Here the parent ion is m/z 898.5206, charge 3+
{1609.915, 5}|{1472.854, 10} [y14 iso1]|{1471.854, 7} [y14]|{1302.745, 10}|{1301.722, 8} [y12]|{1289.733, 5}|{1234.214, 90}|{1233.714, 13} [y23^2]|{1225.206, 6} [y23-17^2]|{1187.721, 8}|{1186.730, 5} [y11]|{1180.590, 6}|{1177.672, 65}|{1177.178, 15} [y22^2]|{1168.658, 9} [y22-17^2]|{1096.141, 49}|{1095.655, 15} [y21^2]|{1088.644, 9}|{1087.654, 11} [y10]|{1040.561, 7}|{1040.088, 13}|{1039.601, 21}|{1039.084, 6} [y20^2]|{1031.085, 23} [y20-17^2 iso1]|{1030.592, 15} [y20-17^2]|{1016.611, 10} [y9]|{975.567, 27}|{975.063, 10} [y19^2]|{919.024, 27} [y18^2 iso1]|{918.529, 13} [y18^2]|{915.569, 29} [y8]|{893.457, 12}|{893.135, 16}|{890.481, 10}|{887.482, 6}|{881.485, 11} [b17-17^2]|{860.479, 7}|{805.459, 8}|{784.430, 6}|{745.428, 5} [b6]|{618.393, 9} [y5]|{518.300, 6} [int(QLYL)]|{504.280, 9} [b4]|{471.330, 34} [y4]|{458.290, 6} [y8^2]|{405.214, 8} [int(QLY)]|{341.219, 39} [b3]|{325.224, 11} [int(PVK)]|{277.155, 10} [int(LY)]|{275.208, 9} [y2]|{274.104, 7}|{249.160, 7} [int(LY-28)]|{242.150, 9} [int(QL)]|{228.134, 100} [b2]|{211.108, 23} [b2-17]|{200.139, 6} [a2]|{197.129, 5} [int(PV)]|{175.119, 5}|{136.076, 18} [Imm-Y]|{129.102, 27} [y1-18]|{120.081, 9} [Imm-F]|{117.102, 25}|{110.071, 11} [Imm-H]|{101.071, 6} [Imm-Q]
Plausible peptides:
1) VQLYLQLGGLHGLDVATPSLFPVKK (99%)
Calculated monoisotopic mass: 2692.5316 Da; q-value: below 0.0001; Protein's organism: Akkermansia muciniphila; Neutral mass: 2692.540 Da; Order not fixed by the main ion series: V1-Q2, G8-H11, G12-L13, P18-L20, P22-V23

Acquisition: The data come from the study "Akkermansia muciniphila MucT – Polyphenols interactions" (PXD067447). The biological source of the sample is Akkermansia muciniphila ATCC BAA-835. The sample: strain: MucT (ATCC BAA-835); material: cells; medium: basal medium; treatment: vehicle control; time: 12 h. The protease used was trypsin. Acquired on Orbitrap Exploris 480 with HCD.